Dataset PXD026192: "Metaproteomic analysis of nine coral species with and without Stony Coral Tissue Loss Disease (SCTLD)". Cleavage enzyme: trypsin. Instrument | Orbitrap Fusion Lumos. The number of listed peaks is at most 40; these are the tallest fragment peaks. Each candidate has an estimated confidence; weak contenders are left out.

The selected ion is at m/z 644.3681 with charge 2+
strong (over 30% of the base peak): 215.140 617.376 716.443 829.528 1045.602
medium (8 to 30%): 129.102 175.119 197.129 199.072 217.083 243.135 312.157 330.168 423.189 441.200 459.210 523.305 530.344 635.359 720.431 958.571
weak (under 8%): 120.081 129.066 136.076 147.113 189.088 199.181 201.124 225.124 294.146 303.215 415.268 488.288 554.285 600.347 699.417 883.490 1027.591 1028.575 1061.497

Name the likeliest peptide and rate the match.
1) LQ(+0.98)SDILSLNRK (prob. 95%)

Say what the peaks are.
y1-H2O	129.102
y1	147.113
internal-Q(+0.98)S-CO	189.088
internal-Q(+0.98)S-H2O	199.072
internal-LS	201.124
a2	215.140
internal-Q(+0.98)S	217.083
b2-H2O	225.124
b2	243.135
y2	303.215
b3-H2O	312.157
b3	330.168
y9^2	523.305
y4	530.344
y5-NH3	600.347
y5	617.376
precursor-H2O^2	635.359
y8	958.571
y9-H2O	1027.591
y9-NH3	1028.575
y9	1045.602

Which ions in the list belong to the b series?
b2 and b3.